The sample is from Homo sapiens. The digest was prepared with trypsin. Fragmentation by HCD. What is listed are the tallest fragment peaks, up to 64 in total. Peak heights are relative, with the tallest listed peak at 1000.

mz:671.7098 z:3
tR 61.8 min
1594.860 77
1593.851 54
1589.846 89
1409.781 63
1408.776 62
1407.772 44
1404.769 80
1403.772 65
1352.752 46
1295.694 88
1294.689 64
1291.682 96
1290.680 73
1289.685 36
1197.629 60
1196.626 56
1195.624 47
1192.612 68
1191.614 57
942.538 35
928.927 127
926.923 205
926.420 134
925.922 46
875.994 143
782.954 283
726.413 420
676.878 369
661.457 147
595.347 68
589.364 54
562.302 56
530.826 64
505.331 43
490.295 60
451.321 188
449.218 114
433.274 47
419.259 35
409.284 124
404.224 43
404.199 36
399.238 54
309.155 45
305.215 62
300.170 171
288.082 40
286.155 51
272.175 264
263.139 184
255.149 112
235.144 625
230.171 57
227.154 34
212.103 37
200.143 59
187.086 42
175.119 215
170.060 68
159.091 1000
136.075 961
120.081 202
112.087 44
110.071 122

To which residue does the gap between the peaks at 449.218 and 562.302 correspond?
Between the peaks lies a gap of 113.084, matching leucine or isoleucine (L/I), for which the residue mass is 113.084.

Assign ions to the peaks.
451.321 = y(1)+ +K(+304.21), 661.457 = y(3)+ +PL, 409.284 = y(4)++ +R, 530.826 = y(6)++ +QD, 595.347 = y(7)++ +E, 1352.752 = y(8)+ +Y, 676.878 = y(8)++, 726.413 = y(9)++ +V, 782.954 = y(10)++ +L, 875.994 = y(11)++ +W, 263.139 = b(2)+ +YV, 449.218 = b(3)+ +W, 562.302 = b(4)+ +L, 235.144 = a(2)+, 272.175 = internal WL-CO, 286.155 = internal VW, 300.170 = internal WL, 399.238 = internal VWL, 112.087 = imm. R-NH3, 136.075 = imm. Y, 159.091 = imm. W, 305.215 = cleaved tag

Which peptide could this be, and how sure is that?
YVWLVYEQDRPLK(+304.21), 0.99

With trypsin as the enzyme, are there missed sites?
Zero.

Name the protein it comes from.
Phosphatidylethanolamine-binding protein 1 (PEBP1, P30086), residues 120 to 132.

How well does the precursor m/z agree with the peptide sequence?
Taking 671.7091 as the calculated m/z, the error equals +1.0 ppm.